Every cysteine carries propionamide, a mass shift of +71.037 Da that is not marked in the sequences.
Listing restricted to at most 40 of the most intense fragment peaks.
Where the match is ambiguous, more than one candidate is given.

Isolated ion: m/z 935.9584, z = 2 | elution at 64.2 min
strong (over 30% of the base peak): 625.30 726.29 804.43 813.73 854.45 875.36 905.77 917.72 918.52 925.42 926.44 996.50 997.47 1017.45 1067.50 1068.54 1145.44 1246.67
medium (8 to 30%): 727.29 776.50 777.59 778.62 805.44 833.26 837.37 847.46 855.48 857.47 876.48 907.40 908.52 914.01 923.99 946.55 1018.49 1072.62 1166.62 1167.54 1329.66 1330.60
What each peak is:
* 625.30 = y5
* 726.29 = y6 +T
* 854.45 = y7 +Q
* 925.42 = y8 +A
* 996.50 = y9 +A
* 1067.50 = y10 +A
* 1166.62 = y11 +V
* 1329.66 = y12 +Y
* 804.43 = b7
* 875.36 = b8 +A
* 946.55 = b9 +A
* 1017.45 = b10 +A
* 1246.67 = b12 +QT
* 837.37 = y7-NH3
* 907.40 = y8-H2O
* 857.47 = b8-H2O
* 776.50 = a7
* 847.46 = a8
* 727.29 = y6 iso1
* 805.44 = b7 iso1
* 855.48 = y7 iso1
* 876.48 = b8 iso1
* 926.44 = y8 iso1
* 997.47 = y9 iso1
* 1018.49 = b10 iso1
* 1068.54 = y10 iso1
* 1167.54 = y11 iso1
* 1330.60 = y12 iso1
Call: EGIIEYVAAAQTGYETR
Confidence: 99%
Molecular formula: C82H127N21O29; Monoisotopic mass: 1869.9109 Da; Precursor error: -4.6 ppm; Bonds covered: 8 of 16; Order taken from the database: E1-E5, G13-R17

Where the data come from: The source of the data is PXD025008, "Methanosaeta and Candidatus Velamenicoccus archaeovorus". The sample: run type: fraction series; organism: Methanosaeta and Candidatus Velamenicoccus archaeovorus (enrichment culture); material: cells; medium: methanogenic medium with limonene as carbon source; extract: 10 000 S pellet (10kS cells); fraction: gel slice 04. Peptides were generated by digestion with trypsin. Setup: LTQ Orbitrap Velos, CID. The fragment scans are low resolution (about ±0.5 m/z).